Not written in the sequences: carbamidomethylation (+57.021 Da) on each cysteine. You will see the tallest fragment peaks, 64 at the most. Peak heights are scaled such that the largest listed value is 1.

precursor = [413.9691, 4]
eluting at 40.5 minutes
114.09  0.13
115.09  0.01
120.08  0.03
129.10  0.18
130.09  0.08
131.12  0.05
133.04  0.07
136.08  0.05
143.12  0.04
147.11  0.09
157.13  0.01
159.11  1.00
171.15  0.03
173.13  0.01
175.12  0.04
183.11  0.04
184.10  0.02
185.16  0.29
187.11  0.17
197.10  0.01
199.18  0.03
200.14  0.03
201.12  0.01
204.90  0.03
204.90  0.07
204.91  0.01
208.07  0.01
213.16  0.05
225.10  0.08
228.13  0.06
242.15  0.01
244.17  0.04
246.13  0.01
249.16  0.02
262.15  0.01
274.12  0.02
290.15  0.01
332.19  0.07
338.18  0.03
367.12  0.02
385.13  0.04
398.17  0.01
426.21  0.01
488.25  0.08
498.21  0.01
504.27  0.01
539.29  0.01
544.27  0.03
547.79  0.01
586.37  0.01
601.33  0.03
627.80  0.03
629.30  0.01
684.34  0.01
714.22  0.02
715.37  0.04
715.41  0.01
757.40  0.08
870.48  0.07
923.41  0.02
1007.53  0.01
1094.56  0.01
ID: SVVLCSHLGRPN(deam)GQK (95%)
Chemical formula: C69H117N23O22S | Calculated monoisotopic mass: 1651.8464 Da | Order taken from the database: S1-V2, G9-R10, P11-N12, G13-Q14
Peak identities:
129.10	y1-H2O
130.09	y1-NH3
133.04	imm. C(cam)
147.11	y1
159.11	a2
185.16	int. VL-CO
187.11	b2
197.10	int. SH-CO
213.16	int. VL
225.10	int. SH
246.13	int. LC-CO
274.12	int. LC
332.19	y3
338.18	int. SHL
367.12	int. CSH-H2O
385.13	int. CSH
398.17	int. PN(deam)GQ
426.21	int. GRPN(deam)
498.21	int. LCSH
504.27	y9 2+
544.27	y5
547.79	y10 2+
627.80	y11 2+
684.34	y12 2+
757.40	y7
870.48	y8
1007.53	y9
1094.56	y10

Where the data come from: Proteins were subjected to digestion with trypsin. The experiment used Q Exactive as its mass spectrometer.